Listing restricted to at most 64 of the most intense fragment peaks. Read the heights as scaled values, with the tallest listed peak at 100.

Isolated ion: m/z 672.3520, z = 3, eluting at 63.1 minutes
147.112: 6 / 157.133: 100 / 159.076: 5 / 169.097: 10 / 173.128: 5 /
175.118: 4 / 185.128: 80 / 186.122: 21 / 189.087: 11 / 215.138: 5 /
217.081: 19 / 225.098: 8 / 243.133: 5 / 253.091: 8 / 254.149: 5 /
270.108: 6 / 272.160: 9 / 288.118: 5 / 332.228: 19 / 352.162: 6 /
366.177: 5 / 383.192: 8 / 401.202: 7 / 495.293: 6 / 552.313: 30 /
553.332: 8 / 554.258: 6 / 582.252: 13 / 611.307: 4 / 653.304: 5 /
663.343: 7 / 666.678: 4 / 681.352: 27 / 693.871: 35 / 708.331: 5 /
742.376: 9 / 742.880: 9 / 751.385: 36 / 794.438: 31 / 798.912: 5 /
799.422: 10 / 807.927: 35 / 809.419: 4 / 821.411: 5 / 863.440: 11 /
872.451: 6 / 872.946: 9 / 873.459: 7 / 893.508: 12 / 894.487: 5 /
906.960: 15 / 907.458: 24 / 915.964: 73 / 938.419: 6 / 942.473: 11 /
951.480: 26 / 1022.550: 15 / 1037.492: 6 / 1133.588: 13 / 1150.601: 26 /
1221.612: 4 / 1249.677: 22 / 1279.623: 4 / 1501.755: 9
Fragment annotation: 157.133 -> a2 | 185.128 -> b2 | 915.964 -> y15^2 | 751.385 -> y12^2 | 807.927 -> y13^2 | 693.871 -> y11^2 | 794.438 -> y6 | 552.313 -> y4 | 681.352 -> y5 | 1150.601 -> y9 | 951.480 -> y16^2 | 907.458 -> y15-NH3^2 | 1249.677 -> y10 | 332.228 -> y2 | 217.081 -> internal SE | 1022.550 -> y8 | 906.960 -> y15-H2O^2 | 1133.588 -> y9-NH3 | 893.508 -> y7 | 189.087 -> internal SE-CO | 942.473 -> y16-H2O^2 | 863.440 -> y14-H2O^2 | 872.946 -> y14^2 iso1 | 742.880 -> y12-H2O^2 iso1 | 272.160 -> b3 | 742.376 -> y12-H2O^2 | 1501.755 -> y12 | 225.098 -> internal DH-CO | 253.091 -> internal DH | 383.192 -> b4-H2O | 663.343 -> y5-H2O | 401.202 -> b4 | 872.451 -> y14^2 | 352.162 -> internal DHV | 270.108 -> internal ASE-H2O | 147.112 -> y1 | 495.293 -> y3 | 288.118 -> internal ASE | 215.138 -> internal EL-CO | 254.149 -> b3-H2O | 366.177 -> internal LDH | 243.133 -> internal EL | 159.076 -> internal AS | 666.678 -> precursor-NH3^3 | 611.307 -> b11^2 | 1221.612 -> b11
Peptide call: LASELDHVQEVLEGYK[Carbamidomethyl]K, fairly high, 85% or LASELDHVQEVLEGYKK[Carbamidomethyl], very low, 5%
Too few site-determining ions to place the modification firmly.
Mods: carbamidomethylation on K16
Elemental formula: C89H143N23O30
Precursor error: -1.5 ppm
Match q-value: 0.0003
Order not fixed by the main ion series: none

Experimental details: The sample was prepared from Homo sapiens. Hair shafts were rinsed and heated overnight in sodium dodecanoate buffer with dithioerythritol, alkylated with iodoacetamide, and detergent was removed by ethyl acetate extraction; trypsin digestion; nanoLC-MS/MS on a Q Exactive Orbitrap. The proteins underwent trypsin digestion. MS/MS on Q Exactive, fragmentation by HCD.